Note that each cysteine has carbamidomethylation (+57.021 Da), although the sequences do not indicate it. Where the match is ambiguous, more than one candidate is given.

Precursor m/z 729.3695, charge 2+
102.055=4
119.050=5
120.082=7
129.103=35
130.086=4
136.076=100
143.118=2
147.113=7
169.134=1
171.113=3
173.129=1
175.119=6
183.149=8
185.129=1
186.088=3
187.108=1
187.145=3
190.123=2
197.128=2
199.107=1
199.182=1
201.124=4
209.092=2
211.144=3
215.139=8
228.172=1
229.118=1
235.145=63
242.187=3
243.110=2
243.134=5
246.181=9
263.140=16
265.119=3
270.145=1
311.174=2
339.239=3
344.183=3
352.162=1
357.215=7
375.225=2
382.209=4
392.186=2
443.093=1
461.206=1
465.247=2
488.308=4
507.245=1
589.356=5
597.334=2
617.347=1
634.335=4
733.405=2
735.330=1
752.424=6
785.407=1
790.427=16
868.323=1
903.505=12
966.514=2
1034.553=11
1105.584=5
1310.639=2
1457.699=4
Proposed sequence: FNTEDVYTIEVK [0.90]
Modified residues: none; Elemental formula: C66H100N14O23; Precursor error: +10.9 ppm; Explained intensity: 47%; Backbone bonds with an ion: 8 of 11; From protein: Ig-like domain-containing protein (TPHV1_120073, A0A0B7GQT3); Location: 289-300; Neutral mass: 1456.724 Da; Residues the ladder does not order: N2-E4, D5-V6
What each peak is: 102.055 imm. E, 120.082 imm. F, 129.103 y1-H2O, 130.086 y1-NH3, 136.076 imm. Y, 147.113 y1, 228.172 y2-H2O, 246.181 y2, 344.183 TIE internal, 357.215 y3-H2O, 375.225 y3, 488.308 y4, 507.245 YTIE internal, 589.356 y5, 752.424 y6, 966.514 y8, 1310.639 y11

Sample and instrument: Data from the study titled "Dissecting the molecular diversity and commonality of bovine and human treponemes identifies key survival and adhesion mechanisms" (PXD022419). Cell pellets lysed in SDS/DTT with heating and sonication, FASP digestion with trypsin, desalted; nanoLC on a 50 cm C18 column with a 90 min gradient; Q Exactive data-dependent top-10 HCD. For digestion, trypsin was used. The peptides were measured on Q Exactive.